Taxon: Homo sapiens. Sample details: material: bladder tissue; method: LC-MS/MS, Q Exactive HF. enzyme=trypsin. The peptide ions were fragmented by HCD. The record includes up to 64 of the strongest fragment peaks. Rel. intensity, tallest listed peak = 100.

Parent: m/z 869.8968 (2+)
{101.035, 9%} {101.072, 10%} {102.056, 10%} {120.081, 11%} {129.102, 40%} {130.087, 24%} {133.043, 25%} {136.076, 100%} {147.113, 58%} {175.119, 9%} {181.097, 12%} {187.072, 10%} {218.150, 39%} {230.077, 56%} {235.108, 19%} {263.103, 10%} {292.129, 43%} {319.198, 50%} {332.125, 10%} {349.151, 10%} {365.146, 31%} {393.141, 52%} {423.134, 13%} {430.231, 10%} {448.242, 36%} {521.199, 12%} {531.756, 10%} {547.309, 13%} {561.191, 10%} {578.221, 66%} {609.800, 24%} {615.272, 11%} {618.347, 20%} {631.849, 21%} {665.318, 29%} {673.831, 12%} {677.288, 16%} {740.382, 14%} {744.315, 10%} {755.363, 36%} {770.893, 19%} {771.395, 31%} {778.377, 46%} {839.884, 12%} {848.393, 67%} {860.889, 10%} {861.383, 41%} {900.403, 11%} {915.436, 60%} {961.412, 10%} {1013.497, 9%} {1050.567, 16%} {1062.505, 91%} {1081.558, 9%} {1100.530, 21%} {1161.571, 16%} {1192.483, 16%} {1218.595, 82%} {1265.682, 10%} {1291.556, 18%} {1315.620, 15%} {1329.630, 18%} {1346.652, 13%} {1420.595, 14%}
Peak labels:
- y1, 147.113
- y2, 218.150
- y3, 319.198
- y4, 448.242
- y5, 547.309
- y6, 618.347
- y7, 778.377
- y8, 915.436
- y9, 1062.505
- y9²⁺, 531.756
- y10, 1161.571
- y11, 1218.595
- y11²⁺, 609.800
- y12, 1346.652
- y12²⁺, 673.831
- y13²⁺, 755.363
- b1, 101.035
- b2, 230.077
- b3, 393.141
- b4, 521.199
- b5, 578.221
- b6, 677.288
- b8, 961.412
- b10, 1192.483
- b11, 1291.556
- b12, 1420.595
- y1-H2O, 129.102
- y1-NH3, 130.087
- y4-H2O, 430.231
- y12-NH3, 1329.630
- y12-NH3²⁺, 665.318
- b5-NH3, 561.191
- a3, 365.146
- p-H2O²⁺, 860.889
- p-NH3²⁺, 861.383
- internal YQ, 292.129
- internal YQG, 349.151
- immonium Q, 101.072
- immonium E, 102.056
- immonium F, 120.081
- immonium C(cam), 133.043
- immonium Y, 136.076
Putative peptide: [+43.0058]-GEYQGVFHC[+57.0215]AVETAK, confident, 99%
Modified residues: carbamylation on the N-terminus and carbamidomethylation on C9
Chemical formula: C75H111N21O25S
Calculated monoisotopic mass: 1737.7781 Da
Precursor mass error: +0.6 ppm
Intensity explained: 78%
Bonds covered: 14 of 14
Protein: Mitochondrial dicarboxylate carrier (SLC25A10, Q9UBX3)
Location: 232-246
Probably mixed in: DFC[+57.0215]SQSC[+57.0215]LSTYELK [z=2] - b2 263.103, b3 423.134, y6 740.382, y8 1013.497, y9 1100.530, y11 1315.620